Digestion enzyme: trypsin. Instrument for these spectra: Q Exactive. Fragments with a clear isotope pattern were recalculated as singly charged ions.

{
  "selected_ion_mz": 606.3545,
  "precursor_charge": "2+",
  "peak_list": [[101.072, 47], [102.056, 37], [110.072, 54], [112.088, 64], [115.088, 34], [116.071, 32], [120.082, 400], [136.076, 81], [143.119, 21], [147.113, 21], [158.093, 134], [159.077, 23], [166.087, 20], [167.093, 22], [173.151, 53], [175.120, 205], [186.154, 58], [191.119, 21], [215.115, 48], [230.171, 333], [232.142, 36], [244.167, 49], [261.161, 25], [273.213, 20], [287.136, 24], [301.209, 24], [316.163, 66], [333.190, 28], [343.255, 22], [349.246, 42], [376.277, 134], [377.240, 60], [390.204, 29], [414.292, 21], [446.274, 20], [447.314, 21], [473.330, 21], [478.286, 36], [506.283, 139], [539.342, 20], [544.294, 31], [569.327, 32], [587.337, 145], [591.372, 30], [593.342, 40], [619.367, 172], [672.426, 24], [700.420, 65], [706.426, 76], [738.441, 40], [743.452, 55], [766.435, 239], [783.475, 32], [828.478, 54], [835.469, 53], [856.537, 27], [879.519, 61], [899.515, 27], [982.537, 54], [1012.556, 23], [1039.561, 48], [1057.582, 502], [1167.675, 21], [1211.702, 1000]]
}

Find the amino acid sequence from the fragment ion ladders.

The precursor m/z of 606.3545 at charge 2+ translates to a neutral mass of 1210.694 Da.

y ions: C-terminus first, starting mass water plus a proton (19.018):
y1 175.120: +156.102 = R
y2 232.142: +57.022 = G
y3 333.190: +101.048 = T
y4 446.274: +113.084 = L/I
y5 593.342: +147.068 = F
y6 706.426: +113.084 = L/I
y7 835.469: +129.043 = E
MH+ exceeds the last y ion by 376.23, corresponding to F with the terminal +229.16

b series, N-terminal end first, starting from the mass of a proton (1.007):
b1 377.240: +376.233 = F with the terminal +229.16
b2 506.283: +129.043 = E
b3 619.367: +113.084 = L/I
b4 766.435: +147.068 = F
b5 879.519: +113.084 = L/I
Going from the last b ion to the whole peptide (MH+ minus water): 314.17 = an open gap

Peptide: (tmt)-FELFITGR | calculated mass: 1210.691 Da. Telling L from I takes more than these masses.

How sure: 0.99
Labelled peaks:
m/z 1211.702: prec
m/z 120.082: F immonium
m/z 230.171: cleaved tag
m/z 766.435: b4
m/z 175.120: y1
m/z 619.367: b3
m/z 506.283: b2
m/z 158.093: y1-NH3
m/z 706.426: y6
m/z 316.163: y3-NH3
m/z 112.088: R-NH3 immonium
m/z 879.519: b5
m/z 377.240: b1
m/z 835.469: y7
m/z 215.115: y2-NH3
m/z 349.246: a1
m/z 593.342: y5
m/z 738.441: a4
m/z 102.056: E immonium
m/z 232.142: y2
m/z 478.286: a2
m/z 591.372: a3
m/z 390.204: internal-ELF
m/z 333.190: y3
m/z 446.274: y4